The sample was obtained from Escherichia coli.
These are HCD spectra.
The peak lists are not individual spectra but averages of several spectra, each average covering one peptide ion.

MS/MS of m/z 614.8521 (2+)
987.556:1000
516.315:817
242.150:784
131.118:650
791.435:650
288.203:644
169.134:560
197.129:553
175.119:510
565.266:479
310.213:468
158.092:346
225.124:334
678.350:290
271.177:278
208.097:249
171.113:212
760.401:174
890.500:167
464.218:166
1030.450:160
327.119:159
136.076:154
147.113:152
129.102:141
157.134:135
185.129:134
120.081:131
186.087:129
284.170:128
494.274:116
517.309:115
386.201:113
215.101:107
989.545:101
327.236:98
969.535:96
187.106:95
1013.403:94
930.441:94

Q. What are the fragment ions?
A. 129.102: y1-H2O, 147.113: y1, 225.124: b2-NH3, 242.150: b2, 310.213: internal-PVL, 464.218: y4, 565.266: y5, 678.350: y6, 791.435: y7, 890.500: y8, 987.556: y9

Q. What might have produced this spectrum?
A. LQPVLITGMEK (near certain)

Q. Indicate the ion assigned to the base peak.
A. The identity of the m/z 987.556 peak is y9: the last 9 residues (PVLITGMEK), charge 1+.

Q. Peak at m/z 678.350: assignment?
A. You are looking at y6 at m/z 678.350, which corresponds to the last 6 residues (ITGMEK), charge 1+.

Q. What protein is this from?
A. Thioredoxin reductase (trxB, P0A9P4), residues 30 to 40.

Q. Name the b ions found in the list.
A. b2.